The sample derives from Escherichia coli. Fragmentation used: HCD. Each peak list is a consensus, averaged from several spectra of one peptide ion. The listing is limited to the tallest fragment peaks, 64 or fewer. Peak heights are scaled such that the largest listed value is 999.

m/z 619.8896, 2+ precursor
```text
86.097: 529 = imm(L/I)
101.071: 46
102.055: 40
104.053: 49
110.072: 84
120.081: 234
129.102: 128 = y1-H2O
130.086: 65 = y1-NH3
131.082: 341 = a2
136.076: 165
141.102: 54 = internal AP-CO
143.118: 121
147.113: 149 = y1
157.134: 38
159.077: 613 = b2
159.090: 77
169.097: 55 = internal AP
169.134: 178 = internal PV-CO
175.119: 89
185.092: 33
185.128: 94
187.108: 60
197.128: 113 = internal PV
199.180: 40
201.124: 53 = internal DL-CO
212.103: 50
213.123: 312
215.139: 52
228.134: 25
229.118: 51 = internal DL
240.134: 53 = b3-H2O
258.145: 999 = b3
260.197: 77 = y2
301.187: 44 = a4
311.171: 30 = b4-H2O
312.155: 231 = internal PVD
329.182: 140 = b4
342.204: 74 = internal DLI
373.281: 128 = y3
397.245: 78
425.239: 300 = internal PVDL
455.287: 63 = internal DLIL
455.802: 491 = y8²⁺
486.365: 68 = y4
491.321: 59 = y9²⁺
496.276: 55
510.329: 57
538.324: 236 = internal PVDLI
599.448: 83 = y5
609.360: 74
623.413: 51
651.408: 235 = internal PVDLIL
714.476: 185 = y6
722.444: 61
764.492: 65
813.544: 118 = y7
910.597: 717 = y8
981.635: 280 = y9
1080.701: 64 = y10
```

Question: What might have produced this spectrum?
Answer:
* SAVAPVDLILLK, high

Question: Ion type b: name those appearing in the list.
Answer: b2, b3 and b4.

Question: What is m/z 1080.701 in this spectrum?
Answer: m/z 1080.701 is identified as y10, representing the last 10 residues (VAPVDLILLK), charge 1+.